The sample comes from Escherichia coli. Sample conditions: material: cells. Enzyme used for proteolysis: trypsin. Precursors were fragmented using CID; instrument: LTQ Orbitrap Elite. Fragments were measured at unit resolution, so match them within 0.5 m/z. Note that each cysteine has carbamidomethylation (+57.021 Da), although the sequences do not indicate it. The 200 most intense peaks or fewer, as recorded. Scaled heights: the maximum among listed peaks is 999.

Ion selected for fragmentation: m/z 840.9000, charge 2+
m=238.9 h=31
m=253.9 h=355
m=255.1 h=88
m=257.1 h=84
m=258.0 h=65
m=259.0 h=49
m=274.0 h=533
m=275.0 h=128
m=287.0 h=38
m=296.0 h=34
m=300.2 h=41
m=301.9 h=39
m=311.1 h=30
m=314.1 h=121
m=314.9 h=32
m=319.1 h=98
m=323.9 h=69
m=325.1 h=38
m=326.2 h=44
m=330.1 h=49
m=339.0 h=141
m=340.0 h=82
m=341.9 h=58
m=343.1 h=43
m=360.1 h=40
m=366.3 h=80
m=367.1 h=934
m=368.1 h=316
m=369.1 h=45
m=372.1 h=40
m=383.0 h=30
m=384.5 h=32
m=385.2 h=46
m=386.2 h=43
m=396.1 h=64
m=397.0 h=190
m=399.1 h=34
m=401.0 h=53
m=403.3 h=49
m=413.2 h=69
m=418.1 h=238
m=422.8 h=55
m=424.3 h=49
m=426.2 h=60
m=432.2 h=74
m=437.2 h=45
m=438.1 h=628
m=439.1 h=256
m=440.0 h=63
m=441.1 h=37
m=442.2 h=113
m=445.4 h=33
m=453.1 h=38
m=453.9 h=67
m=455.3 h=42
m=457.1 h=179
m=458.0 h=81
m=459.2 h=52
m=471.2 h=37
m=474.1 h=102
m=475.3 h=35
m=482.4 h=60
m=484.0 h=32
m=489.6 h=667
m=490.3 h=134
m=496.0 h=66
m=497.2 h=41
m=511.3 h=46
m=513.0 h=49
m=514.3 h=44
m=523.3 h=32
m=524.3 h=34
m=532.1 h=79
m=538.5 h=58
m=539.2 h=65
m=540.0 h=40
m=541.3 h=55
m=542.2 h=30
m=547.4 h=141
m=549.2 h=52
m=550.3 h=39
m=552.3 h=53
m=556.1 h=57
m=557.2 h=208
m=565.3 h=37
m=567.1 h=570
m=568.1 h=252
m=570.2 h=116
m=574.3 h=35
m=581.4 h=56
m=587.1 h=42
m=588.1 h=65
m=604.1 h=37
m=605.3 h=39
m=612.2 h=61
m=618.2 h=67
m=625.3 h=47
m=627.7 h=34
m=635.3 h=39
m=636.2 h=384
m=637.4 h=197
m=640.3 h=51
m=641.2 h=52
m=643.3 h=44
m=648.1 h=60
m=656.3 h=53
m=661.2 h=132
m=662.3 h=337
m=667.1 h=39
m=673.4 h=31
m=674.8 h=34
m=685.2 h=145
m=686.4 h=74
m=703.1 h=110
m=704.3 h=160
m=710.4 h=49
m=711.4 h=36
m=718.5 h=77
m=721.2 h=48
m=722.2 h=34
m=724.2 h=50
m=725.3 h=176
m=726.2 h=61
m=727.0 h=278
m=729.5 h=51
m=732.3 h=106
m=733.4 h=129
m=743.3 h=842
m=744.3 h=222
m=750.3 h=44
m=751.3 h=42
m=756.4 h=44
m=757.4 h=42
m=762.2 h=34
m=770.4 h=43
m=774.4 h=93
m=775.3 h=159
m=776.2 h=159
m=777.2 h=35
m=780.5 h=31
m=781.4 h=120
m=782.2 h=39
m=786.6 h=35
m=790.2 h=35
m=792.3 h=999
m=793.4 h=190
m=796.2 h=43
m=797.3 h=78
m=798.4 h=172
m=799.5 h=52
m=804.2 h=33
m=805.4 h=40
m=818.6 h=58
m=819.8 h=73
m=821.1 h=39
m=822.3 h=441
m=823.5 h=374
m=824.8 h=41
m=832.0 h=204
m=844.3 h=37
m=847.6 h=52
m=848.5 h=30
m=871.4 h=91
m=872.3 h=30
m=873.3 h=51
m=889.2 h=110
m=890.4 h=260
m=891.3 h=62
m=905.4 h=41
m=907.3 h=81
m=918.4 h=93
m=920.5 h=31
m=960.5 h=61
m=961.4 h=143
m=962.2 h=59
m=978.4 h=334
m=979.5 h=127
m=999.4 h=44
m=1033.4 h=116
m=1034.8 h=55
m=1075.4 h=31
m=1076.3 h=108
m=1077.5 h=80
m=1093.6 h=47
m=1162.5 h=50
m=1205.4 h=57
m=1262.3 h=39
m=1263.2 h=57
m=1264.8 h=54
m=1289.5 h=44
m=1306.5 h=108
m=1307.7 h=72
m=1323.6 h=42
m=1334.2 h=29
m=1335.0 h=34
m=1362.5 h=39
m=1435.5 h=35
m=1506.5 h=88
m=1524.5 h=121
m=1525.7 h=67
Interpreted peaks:
y3: 319.1
y4: 418.1
y5: 574.3
y7: 792.3
y8: 907.3
y9: 978.4
y9^2+: 489.6
y10^2+: 547.4
y12: 1323.6
y12^2+: 662.3
y13^2+: 727.0
b5: 588.1
b6: 703.1
b8: 889.2
b12: 1362.5
b13^2+: 725.3
b14: 1506.5
y5-NH3: 557.2
y6-NH3: 704.3
y7-NH3: 775.3
y8-NH3: 890.4
y9-NH3: 961.4
y10-H2O: 1075.4
y10-NH3: 1076.3
y12-NH3: 1306.5
b5-H2O: 570.2
b6-H2O: 685.2
a3: 330.1
b7 or y7-H2O: 774.4
precursor-H2O^2+: 832.0
y7 isotope: 793.4
y8-NH3 isotope: 891.3
y9 isotope: 979.5
y12-NH3 isotope: 1307.7
Best hit: VEETEDADAFRVSGR
Match confidence: almost certain
Other contenders: n/a
Formula: C69H109N21O28; Calculated mass: 1679.7751 Da; Bonds covered: 11 of 14; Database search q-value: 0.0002; From protein: Large ribosomal subunit assembly factor BipA (bipA, P0A3B3); Position in protein: 347-361; Species: Escherichia coli; Residues the ladder does not order: V1-E2, T4-E5, A9-F10